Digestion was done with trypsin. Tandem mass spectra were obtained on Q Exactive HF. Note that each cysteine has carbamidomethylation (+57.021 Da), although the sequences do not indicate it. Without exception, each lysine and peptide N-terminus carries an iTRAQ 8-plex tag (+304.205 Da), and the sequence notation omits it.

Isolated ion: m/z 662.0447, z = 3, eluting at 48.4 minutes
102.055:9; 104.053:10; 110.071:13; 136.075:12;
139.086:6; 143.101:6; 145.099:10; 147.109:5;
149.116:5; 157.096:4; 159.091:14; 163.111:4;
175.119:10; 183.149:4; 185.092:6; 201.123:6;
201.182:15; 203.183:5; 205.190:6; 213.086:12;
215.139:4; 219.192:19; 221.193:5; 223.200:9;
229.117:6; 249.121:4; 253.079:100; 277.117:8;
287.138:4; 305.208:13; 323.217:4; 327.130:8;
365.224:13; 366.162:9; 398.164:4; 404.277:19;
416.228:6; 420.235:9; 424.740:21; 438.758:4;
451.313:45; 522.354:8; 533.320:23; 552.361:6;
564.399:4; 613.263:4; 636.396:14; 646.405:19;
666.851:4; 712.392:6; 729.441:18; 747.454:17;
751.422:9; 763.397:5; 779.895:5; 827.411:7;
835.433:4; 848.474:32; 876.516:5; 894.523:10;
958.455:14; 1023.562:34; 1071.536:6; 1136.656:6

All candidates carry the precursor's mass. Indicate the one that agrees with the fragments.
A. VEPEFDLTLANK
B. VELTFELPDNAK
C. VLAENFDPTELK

B fits best. Compare the matched b and y ions: 4 for A, 13 for B and 3 for C.

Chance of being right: 99%
Ion assignments: 102.055 is immonium E, 327.130 is PDN internal, 398.164 is PDNA internal, 404.277 is b1+, 416.228 is y5-NH3++, 424.740 is y5++, 451.313 is y1+, 522.354 is y2+, 533.320 is b2+, 636.396 is y3+, 646.405 is b3+, 729.441 is b4-H2O+, 747.454 is b4+, 751.422 is y4+, 848.474 is y5+, 876.516 is b5-H2O+, 894.523 is b5+, 1023.562 is b6+, 1136.656 is b7+